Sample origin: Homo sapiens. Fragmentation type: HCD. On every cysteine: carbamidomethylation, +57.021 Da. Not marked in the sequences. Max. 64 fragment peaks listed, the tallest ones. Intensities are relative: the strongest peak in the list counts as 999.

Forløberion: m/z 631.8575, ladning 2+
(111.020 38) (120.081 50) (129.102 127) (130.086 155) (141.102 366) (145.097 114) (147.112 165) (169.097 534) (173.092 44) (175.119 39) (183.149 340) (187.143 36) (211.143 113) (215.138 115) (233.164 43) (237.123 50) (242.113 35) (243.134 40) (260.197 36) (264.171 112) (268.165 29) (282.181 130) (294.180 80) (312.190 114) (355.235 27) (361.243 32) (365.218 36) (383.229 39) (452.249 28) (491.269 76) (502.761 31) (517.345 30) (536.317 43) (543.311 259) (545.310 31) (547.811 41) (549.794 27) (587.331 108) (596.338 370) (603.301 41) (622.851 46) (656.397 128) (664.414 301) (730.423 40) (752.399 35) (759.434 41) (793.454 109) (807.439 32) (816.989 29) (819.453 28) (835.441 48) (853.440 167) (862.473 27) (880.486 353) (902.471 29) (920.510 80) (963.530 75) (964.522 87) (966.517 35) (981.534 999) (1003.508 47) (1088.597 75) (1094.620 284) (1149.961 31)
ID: APITSEFRKTI [confident]
PTMs: none
Molecular formula: C57H95N15O17
Mass error: -2.0 ppm
Cleavages seen: 8 of 10
Protein match: AMMECR1-like protein (AMMECR1L, Q6DCA0)
Protein positions: 260-270
Measured neutral mass: 1261.700 Da
Order not shown by the fragments: K9-I11
Fragment annotation:
(111.020 38)[?] (120.081 50)[immonium F] (129.102 127)[?] (130.086 155)[?] (141.102 366)[a2] (145.097 114)[?] (147.112 165)[?] (169.097 534)[b2] (173.092 44)[?] (175.119 39)[?] (183.149 340)[int. PI-CO] (187.143 36)[?] (211.143 113)[int. PI] (215.138 115)[y2-H2O] (233.164 43)[?] (237.123 50)[?] (242.113 35)[?] (243.134 40)[?] (260.197 36)[?] (264.171 112)[b3-H2O] (268.165 29)[?] (282.181 130)[b3] (294.180 80)[int. PIT-H2O] (312.190 114)[int. PIT] (355.235 27)[a4] (361.243 32)[y3] (365.218 36)[b4-H2O] (383.229 39)[b4] (452.249 28)[b5-H2O] (491.269 76)[y8²⁺] (502.761 31)[?] (517.345 30)[y4] (536.317 43)[?] (543.311 259)[?] (545.310 31)[?] (547.811 41)[y9²⁺] (549.794 27)[?] (587.331 108)[y10-H2O²⁺] (596.338 370)[y10²⁺] (603.301 41)[?] (622.851 46)[precursor-H2O²⁺] (656.397 128)[?] (664.414 301)[y5] (730.423 40)[?] (752.399 35)[?] (759.434 41)[?] (793.454 109)[y6] (807.439 32)[?] (816.989 29)[?] (819.453 28)[?] (835.441 48)[?] (853.440 167)[?] (862.473 27)[y7-H2O] (880.486 353)[y7] (902.471 29)[b8] (920.510 80)[?] (963.530 75)[y8-H2O] (964.522 87)[?] (966.517 35)[?] (981.534 999)[y8] (1003.508 47)[?] (1088.597 75)[?] (1094.620 284)[y9] (1149.961 31)[?]